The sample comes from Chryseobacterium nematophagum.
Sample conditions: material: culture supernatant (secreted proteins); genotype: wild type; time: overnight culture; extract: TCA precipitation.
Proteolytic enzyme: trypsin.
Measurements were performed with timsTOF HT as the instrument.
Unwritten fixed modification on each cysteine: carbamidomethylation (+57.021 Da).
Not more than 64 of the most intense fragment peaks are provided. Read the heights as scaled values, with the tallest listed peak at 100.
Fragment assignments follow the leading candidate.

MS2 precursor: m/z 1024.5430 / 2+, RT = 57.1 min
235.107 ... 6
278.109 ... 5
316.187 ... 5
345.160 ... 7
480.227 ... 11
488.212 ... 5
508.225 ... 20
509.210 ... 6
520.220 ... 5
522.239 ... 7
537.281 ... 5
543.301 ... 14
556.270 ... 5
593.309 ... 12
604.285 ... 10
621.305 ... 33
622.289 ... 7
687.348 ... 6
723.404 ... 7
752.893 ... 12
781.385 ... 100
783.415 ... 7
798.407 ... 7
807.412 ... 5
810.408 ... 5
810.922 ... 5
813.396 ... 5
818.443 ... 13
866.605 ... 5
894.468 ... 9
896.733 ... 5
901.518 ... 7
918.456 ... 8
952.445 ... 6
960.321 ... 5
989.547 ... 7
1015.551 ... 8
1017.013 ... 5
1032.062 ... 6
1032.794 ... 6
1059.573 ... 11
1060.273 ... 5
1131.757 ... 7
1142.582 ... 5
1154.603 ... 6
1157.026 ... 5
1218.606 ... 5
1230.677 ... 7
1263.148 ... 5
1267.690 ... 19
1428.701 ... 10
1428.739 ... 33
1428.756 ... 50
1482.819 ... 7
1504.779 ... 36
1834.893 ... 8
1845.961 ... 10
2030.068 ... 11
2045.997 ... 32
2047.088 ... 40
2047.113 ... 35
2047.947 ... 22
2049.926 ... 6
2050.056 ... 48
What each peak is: 781.39 is y6; 894.47 is y7; 1504.78 is y13; 752.89 is y13++; 810.41 is y14++; 1845.96 is y16; 316.19 is b3; 1154.60 is b11; 1267.69 is b12; 989.55 is y8-H2O; 488.21 is PFEN internal
Best candidate: TTLIDPTGNQLIPFENFK
Conf.: 90%
Mods: none
Chemical formula: C94H146N22O29
Monoisotopic mass: 2047.0626 Da
Explained intensity: 26%
Cleavages seen: 6 of 17
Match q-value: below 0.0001
Species: Chryseobacterium nematophagum
Neutral mass: 2047.071 Da
Stretches of unproven order: P6-L11, P13-K18